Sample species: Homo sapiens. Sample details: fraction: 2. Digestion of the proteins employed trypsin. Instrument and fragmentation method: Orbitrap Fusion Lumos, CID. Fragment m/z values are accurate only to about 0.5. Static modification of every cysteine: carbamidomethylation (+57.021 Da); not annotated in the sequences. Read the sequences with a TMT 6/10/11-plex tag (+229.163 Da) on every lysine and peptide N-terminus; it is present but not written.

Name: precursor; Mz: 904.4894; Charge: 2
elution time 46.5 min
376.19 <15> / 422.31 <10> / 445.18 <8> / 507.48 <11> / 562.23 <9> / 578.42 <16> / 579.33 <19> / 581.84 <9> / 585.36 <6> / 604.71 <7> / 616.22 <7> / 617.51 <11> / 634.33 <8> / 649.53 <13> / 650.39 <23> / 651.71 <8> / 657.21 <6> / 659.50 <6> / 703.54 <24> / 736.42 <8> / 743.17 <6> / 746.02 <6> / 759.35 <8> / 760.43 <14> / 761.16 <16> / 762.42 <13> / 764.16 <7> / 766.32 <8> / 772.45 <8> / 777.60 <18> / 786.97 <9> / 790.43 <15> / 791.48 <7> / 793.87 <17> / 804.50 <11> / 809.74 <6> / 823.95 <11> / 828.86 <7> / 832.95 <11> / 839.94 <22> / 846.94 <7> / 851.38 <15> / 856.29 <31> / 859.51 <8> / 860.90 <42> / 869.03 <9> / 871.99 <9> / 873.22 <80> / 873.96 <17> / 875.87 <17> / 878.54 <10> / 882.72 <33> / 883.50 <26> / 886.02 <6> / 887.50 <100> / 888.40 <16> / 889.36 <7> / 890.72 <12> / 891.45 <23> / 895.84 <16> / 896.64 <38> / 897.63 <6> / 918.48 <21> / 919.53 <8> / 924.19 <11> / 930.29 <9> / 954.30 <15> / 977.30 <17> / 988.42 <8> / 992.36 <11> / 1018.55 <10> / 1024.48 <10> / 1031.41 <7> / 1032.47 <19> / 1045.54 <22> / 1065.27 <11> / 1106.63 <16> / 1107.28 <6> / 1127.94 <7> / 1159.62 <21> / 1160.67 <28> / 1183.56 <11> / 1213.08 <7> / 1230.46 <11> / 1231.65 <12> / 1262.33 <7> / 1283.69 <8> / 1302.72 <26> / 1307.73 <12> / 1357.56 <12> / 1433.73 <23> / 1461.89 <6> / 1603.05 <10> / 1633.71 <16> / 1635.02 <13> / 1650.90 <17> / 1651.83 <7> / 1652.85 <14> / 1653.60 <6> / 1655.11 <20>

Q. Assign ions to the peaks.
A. y1 at 376.19, y2 at 507.48, y3 at 578.42, y4 at 649.53, y5 at 777.60, y6 at 890.72, y7 at 1018.55, b4 at 616.22, b5 at 703.54, b6 at 790.43, b7 at 918.48, b8 at 1031.41, b9 at 1159.62, y5-NH3 at 760.43, b6-H2O at 772.45, b11-H2O at 1283.69, p-H2O²⁺ at 895.84, b6 13C at 791.48, b7 13C at 919.53

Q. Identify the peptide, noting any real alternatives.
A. TGNNSSQIQAAMK (0.99)

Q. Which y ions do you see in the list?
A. y1, y2, y3, y4, y5, y6 and y7.

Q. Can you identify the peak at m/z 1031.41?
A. The annotation at m/z 1031.41 is b8, which stands for the first 8 residues (TGNNSSQI), charge 1+.

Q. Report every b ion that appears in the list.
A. b4, b5, b6, b7, b8 and b9.